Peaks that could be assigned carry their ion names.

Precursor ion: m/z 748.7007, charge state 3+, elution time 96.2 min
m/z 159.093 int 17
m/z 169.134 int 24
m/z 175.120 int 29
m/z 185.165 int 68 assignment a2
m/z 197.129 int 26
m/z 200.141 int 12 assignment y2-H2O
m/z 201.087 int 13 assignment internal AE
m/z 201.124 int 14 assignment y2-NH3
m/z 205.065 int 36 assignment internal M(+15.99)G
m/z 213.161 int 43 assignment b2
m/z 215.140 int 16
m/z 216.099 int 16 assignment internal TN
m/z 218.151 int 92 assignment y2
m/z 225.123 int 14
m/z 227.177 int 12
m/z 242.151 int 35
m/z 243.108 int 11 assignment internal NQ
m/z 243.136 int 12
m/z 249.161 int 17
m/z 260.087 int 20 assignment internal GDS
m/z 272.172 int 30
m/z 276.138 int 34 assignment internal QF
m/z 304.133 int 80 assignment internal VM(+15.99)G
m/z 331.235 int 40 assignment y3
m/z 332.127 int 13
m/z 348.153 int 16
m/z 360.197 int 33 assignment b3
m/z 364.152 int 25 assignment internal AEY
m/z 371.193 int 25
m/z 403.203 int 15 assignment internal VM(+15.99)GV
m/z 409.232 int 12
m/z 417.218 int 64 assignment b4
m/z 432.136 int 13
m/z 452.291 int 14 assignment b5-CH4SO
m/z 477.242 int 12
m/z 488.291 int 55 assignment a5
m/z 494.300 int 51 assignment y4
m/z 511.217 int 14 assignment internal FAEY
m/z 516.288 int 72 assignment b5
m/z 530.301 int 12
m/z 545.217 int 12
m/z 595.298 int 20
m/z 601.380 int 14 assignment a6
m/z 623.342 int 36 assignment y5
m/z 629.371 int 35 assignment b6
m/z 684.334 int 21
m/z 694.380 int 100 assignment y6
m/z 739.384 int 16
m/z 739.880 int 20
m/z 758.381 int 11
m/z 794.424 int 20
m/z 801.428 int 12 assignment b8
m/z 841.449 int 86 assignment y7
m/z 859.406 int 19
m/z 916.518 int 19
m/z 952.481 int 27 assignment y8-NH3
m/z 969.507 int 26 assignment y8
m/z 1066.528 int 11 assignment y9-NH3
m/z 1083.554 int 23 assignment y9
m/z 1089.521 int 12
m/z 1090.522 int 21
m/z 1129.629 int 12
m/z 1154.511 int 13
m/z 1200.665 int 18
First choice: LVM(+15.99)GVIGDSGDTNQFAEYIAK [99%]
Calculated mass: 2243.0780 Da
Matched intensity: 68%
Bonds covered: 14 of 20
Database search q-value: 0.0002
Source protein: Proteasome subunit beta (A0A8R2ALT7)
Location: 47-67
Organism: Bombyx mori
Order not fixed by the main ion series: L1-V2, G7-D8, S9-T12, A20-K21

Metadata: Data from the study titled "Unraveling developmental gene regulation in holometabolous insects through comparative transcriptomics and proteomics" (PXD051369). Species of origin: Bombyx mori. Protease: trypsin. Spectra were recorded on Orbitrap Exploris 480 using HCD fragmentation.